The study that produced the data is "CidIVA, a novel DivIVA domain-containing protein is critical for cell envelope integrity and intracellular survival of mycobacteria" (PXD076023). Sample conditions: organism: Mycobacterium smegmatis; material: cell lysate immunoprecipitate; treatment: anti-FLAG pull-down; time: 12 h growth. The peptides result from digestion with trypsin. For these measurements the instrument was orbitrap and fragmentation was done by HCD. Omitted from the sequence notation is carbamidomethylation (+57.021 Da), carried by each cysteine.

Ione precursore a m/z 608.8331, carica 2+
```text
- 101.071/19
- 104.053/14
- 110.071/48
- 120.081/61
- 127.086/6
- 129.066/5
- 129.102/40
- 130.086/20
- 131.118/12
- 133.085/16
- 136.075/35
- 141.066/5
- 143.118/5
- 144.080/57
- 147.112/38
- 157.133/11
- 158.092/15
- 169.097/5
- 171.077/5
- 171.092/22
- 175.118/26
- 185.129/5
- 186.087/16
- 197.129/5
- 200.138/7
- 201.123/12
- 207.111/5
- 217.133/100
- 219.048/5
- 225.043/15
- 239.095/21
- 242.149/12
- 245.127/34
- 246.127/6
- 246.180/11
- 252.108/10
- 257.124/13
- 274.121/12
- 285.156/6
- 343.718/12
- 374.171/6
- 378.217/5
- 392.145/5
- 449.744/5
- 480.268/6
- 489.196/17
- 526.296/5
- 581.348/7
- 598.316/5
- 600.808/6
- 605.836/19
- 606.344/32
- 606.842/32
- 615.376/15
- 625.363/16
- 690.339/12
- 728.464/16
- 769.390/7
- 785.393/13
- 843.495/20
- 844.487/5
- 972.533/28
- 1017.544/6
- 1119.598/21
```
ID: PFEDLGAQLVK
Probability: 99%
Modified residues: none | Chemical formula: C56H89N13O17 | Share of listed intensity explained: 44% | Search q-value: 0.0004 | Termini: one end was not made by the enzyme | Residues the ladder does not order: G6-L9
Matched peaks:
147.112  y1
246.180  y2
615.376  y6
728.464  y7
843.495  y8
972.533  y9
1119.598  y10
245.127  b2
374.171  b3
489.196  b4
129.102  y1-H2O
130.086  y1-NH3
217.133  a2
242.149  internal LGA
257.124  internal GAQ
392.145  internal FED
101.071  Q immonium
120.081  F immonium